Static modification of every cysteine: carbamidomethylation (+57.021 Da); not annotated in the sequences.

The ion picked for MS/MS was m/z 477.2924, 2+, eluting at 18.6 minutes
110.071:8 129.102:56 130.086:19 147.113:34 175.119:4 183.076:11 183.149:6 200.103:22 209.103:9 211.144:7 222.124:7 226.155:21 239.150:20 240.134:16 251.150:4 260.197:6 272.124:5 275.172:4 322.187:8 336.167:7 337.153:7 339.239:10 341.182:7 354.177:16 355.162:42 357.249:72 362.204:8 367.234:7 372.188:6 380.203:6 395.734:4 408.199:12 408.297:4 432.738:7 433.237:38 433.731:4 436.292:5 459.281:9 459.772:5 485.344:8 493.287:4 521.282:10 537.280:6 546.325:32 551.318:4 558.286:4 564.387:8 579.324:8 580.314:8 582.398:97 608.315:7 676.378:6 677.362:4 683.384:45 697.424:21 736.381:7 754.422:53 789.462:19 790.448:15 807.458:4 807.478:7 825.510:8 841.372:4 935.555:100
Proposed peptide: QKDPKPLK (secure, 99%)
Modifications: none; Molecular formula: C43H76N12O12; Calculated monoisotopic mass: 952.5706 Da; Intensity explained: 52%; Cleavages seen: 6 of 7; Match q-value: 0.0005
Ion assignments:
y5+: 582.398
y3+: 357.249
y1-H2O+: 129.102
b3-NH3+: 355.162
y1+: 147.113
y6+: 697.424
internal PK: 226.155
b2-H2O+: 239.150
b7-H2O+: 789.462
y1-NH3+: 130.086
b3-H2O+: 354.177
b2-NH3+: 240.134
b7-NH3+: 790.448
y3-H2O+: 339.239
b5-NH3+: 580.314
b5-H2O+: 579.324
y4+: 485.344
internal KDP: 341.182
internal PL: 211.144
b7+: 807.478
b6-H2O+: 676.378
y2+: 260.197
internal PL-CO: 183.149
b3+: 372.188
internal PKPL: 436.292
b6-NH3+: 677.362

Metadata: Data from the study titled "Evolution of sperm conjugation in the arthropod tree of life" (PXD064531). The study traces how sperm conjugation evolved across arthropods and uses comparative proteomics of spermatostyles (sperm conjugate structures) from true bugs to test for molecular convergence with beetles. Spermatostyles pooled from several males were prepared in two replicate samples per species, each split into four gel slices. The sample: organism: Cuerna striata; material: spermatostyles (pooled from several males); extract: SDS-PAGE gel slice, in-gel tryptic digest; fraction: gel slice 3. Digestion was done with trypsin. Spectrometer: Orbitrap Fusion Lumos.